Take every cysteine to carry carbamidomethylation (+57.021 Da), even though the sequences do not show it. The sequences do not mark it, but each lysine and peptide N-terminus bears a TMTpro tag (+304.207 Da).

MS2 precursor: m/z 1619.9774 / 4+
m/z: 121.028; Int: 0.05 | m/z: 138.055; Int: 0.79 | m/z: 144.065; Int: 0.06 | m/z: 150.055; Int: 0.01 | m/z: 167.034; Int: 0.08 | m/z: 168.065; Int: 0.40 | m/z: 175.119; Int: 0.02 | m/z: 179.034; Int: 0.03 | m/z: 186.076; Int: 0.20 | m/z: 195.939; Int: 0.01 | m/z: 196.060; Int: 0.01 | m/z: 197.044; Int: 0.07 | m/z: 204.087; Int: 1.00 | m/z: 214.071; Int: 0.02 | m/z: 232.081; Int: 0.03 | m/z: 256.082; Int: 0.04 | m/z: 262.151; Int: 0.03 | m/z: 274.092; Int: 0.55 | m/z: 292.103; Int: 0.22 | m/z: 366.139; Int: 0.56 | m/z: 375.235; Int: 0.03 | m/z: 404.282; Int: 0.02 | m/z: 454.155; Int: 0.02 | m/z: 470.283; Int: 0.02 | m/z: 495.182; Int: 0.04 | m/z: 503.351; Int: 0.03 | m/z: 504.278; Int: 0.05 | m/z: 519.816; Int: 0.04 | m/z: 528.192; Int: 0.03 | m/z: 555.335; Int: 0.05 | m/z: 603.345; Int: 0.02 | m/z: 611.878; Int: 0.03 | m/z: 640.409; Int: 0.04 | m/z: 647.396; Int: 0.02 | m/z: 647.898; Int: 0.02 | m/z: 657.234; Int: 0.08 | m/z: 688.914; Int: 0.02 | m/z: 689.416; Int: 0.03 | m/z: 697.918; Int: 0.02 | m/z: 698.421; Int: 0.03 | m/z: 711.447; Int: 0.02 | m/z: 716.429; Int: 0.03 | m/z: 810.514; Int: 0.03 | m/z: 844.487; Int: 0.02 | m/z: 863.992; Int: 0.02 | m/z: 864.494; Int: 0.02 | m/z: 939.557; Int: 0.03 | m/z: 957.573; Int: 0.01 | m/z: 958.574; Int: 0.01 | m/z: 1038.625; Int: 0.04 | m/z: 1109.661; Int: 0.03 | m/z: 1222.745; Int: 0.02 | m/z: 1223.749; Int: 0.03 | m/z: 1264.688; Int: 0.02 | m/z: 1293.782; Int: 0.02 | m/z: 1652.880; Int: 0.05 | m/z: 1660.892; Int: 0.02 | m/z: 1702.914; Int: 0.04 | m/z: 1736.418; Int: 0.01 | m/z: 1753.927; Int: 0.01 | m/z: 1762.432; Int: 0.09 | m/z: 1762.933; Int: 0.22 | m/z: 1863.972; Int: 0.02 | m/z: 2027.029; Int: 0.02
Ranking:
1. VVHAVEVALATFNAESNGSYLQLVEISR carrying about 3156 Da of N-glycan of unsettled composition: highly likely
Ions assigned: y1 at 175.12, y2 at 262.15, y3 at 375.24, y4 at 504.28, y5 at 603.35, y6 at 716.43, y7 at 844.49, y8 at 957.57, y11 at 1264.69, b1 at 404.28, b2 at 503.35, b3 at 640.41, b4 at 711.45, b5 at 810.51, b6 at 939.56, b6^2 at 470.28, b7 at 1038.63, b7^2 at 519.82, b8 at 1109.66, b8^2 at 555.34, b9 at 1222.75, b9^2 at 611.88, b10 at 1293.78, b10^2 at 647.40, b11^2 at 697.92, b14^2 at 863.99, y6-H2O at 698.42, b11-H2O^2 at 688.91, oxonium HexNAc fragment at 138.06, oxonium HexNAc fragment at 144.07, oxonium HexNAc-2H2O at 168.07, oxonium HexNAc-H2O at 186.08, oxonium HexNAc at 204.09, oxonium HexHexNAc at 366.14, oxonium Hex2HexNAc at 528.19, Y0^2 at 1660.89, Y1^2 at 1762.43, Y2^2 at 1863.97, b10^2 iso1 at 647.90, b11-H2O^2 iso1 at 689.42, b14^2 iso1 at 864.49, y8 iso1 at 958.57, b9 iso1 at 1223.75, Y1^2 iso1 at 1762.93

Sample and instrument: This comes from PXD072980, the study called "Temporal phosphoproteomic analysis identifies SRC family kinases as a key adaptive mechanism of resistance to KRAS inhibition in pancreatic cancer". The biological source of the sample is Homo sapiens. Sample details: strain: Panc 04.03; material: pancreatic cancer cells. The protease here was trypsin. Setup: Orbitrap Exploris 480, HCD.